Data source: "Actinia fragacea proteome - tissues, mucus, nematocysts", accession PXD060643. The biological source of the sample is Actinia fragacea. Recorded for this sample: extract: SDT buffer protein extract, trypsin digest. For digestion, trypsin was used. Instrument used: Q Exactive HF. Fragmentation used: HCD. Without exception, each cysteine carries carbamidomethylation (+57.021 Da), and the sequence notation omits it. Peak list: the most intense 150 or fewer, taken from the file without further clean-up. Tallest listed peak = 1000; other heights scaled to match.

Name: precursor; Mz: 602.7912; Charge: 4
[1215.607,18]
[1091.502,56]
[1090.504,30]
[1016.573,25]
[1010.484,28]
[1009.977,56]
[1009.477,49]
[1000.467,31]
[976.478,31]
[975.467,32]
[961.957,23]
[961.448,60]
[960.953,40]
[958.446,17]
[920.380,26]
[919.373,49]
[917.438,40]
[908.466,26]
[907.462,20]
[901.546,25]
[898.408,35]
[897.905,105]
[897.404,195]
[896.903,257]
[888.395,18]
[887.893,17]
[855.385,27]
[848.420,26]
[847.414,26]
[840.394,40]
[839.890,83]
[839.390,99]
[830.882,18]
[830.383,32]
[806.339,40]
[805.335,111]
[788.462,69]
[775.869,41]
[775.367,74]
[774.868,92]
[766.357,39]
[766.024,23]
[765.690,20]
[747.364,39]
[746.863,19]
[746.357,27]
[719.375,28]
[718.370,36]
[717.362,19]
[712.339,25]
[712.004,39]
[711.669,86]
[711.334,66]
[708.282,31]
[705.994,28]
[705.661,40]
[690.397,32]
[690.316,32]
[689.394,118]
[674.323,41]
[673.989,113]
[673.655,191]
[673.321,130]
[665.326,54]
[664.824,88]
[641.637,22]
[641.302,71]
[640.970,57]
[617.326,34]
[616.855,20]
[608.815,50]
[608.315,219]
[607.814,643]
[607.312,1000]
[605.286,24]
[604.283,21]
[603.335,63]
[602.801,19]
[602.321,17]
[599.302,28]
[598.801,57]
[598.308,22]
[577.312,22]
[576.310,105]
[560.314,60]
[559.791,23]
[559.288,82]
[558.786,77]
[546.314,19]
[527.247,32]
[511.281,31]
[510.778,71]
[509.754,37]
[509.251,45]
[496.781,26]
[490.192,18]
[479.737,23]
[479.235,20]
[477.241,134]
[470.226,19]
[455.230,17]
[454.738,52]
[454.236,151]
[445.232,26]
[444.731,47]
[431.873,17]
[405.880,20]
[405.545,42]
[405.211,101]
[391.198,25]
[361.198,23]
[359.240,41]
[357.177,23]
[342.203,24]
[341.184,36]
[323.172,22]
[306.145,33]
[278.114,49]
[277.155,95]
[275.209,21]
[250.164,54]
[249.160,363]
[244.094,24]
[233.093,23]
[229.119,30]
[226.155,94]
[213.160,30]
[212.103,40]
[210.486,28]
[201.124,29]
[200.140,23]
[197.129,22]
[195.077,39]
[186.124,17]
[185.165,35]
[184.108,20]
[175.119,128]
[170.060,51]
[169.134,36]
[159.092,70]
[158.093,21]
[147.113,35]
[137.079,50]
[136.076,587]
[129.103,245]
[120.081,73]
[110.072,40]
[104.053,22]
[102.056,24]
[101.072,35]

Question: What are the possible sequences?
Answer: {"LYNPKDEGYDPVERDEEIAR": 0.99}

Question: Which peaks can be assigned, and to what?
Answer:
ion	m/z
imm E	102.056
imm Y	136.076
imm Y M+1	137.079
y1-NH3	158.093
internal-PV-CO	169.134
y1	175.119
internal-NP-CO	184.108
internal-PV	197.129
internal-VE-CO	201.124
internal-NP	212.103
internal-PK	226.155
internal-VE	229.119
a2	249.160
a2 M+1	250.164
b2	277.155
internal-YN	278.114
internal-PKD	341.184
y3	359.240
b3	391.198
y10+++	405.211
y10+++ M+1	405.545
y10+++ M+2	405.880
y7++	444.731
y7++ M+1	445.232
internal-PKDE	470.226
y8++	509.251
y8++ M+1	509.754
internal-PKDEG	527.247
y9++	558.786
y9++ M+1	559.288
y9++ M+2	559.791
y10-H2O++	598.308
y10-NH3++	598.801
y10-NH3++ M+1	599.302
y10++	607.312
y10++ M+1	607.814
y10++ M+2	608.315
y10++ M+3	608.815
y5	617.326
y11++	664.824
y11++ M+1	665.326
y17+++	673.321
y17+++ M+1	673.655
y17+++ M+2	673.989
y17+++ M+3	674.323
y18+++	711.334
y18+++ M+1	711.669
y18+++ M+2	712.004
y18+++ M+3	712.339
y12++	746.357
y12++ M+1	746.863
y19+++	765.690
y19+++ M+1	766.024
y13-NH3++	766.357
y13++	774.868
y13++ M+1	775.367
y13++ M+2	775.869
b14-NH3++	830.383
b14-NH3++ M+1	830.882
y14++	839.390
y14++ M+1	839.890
y14++ M+2	840.394
b15-NH3++	887.893
b15-NH3++ M+1	888.395
y15++	896.903
y15++ M+1	897.404
y15++ M+2	897.905
y15++ M+3	898.408
b8	917.438
y8-NH3	1000.467
y17++	1009.477
y17++ M+1	1009.977
y17++ M+2	1010.484
Probable second peptide in the scan: LGKNEIHDIVLVGGSTR (3+, m/z 603.34): y5 477.241, y6 576.310, y7 689.394, y8 788.462, y9 901.546, b8 907.462, y10 1016.573